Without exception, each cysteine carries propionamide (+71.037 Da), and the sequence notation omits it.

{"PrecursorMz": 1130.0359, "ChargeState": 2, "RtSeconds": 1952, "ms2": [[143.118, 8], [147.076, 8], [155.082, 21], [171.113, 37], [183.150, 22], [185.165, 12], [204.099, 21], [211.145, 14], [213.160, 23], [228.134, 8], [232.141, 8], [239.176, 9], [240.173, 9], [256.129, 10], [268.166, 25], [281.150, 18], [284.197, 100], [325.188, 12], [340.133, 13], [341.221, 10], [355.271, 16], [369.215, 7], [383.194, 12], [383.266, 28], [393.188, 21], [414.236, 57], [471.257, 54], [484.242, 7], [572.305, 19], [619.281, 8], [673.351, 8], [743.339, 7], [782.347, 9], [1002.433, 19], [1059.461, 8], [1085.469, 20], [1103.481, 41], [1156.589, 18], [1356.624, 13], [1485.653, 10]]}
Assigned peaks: [(147.076, "y1 +Q"), (204.099, "y2 +G"), (414.236, "y4 +PL"), (471.257, "y5 +G"), (572.305, "y6 +T"), (673.351, "y7 +T"), (1156.589, "y12"), (256.129, "b3 +TPG"), (393.188, "b4 +H"), (619.281, "b6 +PE"), (782.347, "b7 +Y"), (1002.433, "b9 +GY"), (1103.481, "b10 +T"), (1356.624, "b13 +PGV"), (743.339, "b14 2+ +E"), (1085.469, "b10-H2O"), (171.113, "a2"), (228.134, "a3"), (155.082, "PG internal"), (183.150, "PL-CO internal"), (211.145, "PL internal"), (268.166, "GPL internal"), (325.188, "GPLG internal"), (369.215, "TGPL internal"), (383.194, "PGVE internal"), (484.242, "PGVET internal")]
Best match: TPGHPEYGYTPGVETTTGPLGQ
ID confidence: firm, 99%
Modified residues: none
Formula: C100H147N25O35
Precursor error: +3.6 ppm
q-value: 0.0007
Precursor neutral mass: 2258.057 Da
Cleavage: one end was not made by the enzyme

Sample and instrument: Protease used: trypsin. For these measurements the instrument was Q Exactive.